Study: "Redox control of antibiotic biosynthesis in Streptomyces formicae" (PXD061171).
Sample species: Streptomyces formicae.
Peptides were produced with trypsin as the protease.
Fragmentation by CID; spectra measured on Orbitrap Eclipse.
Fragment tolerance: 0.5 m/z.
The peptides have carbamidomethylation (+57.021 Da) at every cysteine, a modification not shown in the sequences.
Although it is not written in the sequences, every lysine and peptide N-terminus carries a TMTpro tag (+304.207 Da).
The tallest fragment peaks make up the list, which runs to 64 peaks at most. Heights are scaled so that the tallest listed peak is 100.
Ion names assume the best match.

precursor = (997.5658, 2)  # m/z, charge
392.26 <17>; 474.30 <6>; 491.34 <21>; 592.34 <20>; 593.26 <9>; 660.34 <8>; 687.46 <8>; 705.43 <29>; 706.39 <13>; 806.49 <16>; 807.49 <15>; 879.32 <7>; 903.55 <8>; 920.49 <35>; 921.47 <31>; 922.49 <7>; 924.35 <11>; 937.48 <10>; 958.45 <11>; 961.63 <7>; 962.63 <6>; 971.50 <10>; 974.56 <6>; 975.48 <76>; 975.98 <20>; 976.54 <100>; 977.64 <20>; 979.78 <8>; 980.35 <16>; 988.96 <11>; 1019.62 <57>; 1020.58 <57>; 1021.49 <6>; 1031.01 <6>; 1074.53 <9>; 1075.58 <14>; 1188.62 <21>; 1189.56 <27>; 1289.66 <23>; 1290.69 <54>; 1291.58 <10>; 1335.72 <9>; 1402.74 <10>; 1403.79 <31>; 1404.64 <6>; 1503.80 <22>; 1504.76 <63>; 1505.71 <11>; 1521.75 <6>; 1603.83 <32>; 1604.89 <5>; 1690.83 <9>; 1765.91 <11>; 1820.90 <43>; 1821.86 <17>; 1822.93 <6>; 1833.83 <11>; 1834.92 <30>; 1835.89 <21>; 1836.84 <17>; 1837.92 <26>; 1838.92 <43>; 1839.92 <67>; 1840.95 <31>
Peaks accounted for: [(392.26, "b1"), (474.30, "y4"), (491.34, "b2"), (592.34, "b3"), (593.26, "b3 isotope"), (660.34, "y6"), (687.46, "b4-18"), (705.43, "b4"), (706.39, "b4 isotope"), (806.49, "b5"), (903.55, "b6-17"), (920.49, "b6"), (958.45, "y9-17"), (975.48, "y9"), (1019.62, "b7"), (1074.53, "y10"), (1188.62, "y11"), (1289.66, "y12"), (1402.74, "y13"), (1403.79, "b11-18"), (1404.64, "b11-18 isotope"), (1503.80, "y14")]
Interpretation: SVTLTNVPAFSVALDR 0.99
PTMs: only the fixed ones
Theoretical neutral mass: 1993.1169 Da
Precursor mass error: +0.1 ppm
Intensity explained: 33%
Bonds covered: 9 of 15
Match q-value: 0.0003
Protein: 4-hydroxyproline epimerase (KY5_6953c, A0A291QJT1)
Organism: Streptomyces formicae
Residues whose order the peaks leave open: P8-F10, S11-V12, A13-R16